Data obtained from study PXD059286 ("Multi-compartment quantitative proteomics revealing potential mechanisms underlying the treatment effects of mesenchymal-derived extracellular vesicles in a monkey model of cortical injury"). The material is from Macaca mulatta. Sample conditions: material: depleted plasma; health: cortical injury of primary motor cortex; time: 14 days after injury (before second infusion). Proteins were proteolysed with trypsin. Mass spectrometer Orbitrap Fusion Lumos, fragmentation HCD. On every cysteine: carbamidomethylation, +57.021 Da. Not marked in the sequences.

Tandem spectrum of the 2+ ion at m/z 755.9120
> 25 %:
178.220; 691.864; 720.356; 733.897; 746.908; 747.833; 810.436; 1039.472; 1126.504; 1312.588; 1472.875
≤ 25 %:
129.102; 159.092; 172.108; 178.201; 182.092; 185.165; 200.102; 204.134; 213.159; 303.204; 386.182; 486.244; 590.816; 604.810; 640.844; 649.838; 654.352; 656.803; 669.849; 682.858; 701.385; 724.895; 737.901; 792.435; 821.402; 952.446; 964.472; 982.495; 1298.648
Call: LVTSKGDKELVVGK plus a calcium ion in place of two protons (+37.947 Da), site not determined [40%]
Observed mass: 1509.809 Da
Annotated peaks: 129.102 (y1-H2O), 185.165 (a2), 204.134 (y2), 213.159 (b2), 303.204 (y3), 604.810 (b11++), 649.838 (y12++), 654.352 (b12++), 682.858 (b13++), 701.385 (b7), 746.908 (precursor-H2O++), 792.435 (y7-H2O), 810.436 (y7), 964.472 (y9-H2O), 982.495 (y9), 1298.648 (y12)